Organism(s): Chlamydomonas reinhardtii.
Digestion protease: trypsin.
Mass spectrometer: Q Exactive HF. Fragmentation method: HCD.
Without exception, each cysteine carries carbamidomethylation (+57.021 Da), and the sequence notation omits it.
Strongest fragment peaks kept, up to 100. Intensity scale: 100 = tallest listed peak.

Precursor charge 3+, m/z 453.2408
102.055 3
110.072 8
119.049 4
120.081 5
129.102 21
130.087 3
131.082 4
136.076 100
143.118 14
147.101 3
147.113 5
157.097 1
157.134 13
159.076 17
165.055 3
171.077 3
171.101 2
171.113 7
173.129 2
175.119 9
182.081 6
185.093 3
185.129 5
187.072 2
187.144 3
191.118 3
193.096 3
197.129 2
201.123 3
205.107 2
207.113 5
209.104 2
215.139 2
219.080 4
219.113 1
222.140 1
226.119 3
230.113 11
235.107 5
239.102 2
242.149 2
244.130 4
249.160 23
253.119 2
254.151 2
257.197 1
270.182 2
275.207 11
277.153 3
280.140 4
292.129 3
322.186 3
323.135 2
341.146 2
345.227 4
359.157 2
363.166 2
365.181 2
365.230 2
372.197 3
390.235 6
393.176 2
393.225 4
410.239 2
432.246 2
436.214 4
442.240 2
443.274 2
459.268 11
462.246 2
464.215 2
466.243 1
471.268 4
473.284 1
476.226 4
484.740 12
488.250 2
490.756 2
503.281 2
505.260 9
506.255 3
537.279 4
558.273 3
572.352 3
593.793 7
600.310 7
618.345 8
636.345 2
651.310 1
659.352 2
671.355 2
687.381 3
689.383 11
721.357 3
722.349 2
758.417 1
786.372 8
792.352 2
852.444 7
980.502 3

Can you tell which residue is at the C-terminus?
Lysine, K.

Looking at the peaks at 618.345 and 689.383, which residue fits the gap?
The peaks are 71.038 apart, matching alanine (A) with residue mass 71.037.

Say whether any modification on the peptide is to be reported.
No modification to report.

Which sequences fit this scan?
YLTGAYAIDDKK
Certainty: 99%
Close rivals: none in contention

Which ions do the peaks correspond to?
y1+ 147.113, y2+ 275.207, y3+ 390.235, y4+ 505.260, y5+ 618.345, y6+ 689.383, y7+ 852.444, y8++ 462.246, y9+ 980.502, y9++ 490.756, b2+ 277.153, b5+ 506.255, y1-H2O+ 129.102, y1-NH3+ 130.087, y2-H2O+ 257.197, y4-H2O++ 244.130, b5-H2O+ 488.250, b6-H2O+ 651.310, b7-H2O+ 722.349, a2+ 249.160, int TGA 230.113, int GAY 292.129, int DDK 359.157, int GAYA 363.166, int TGAY 393.176, immonium Y 136.076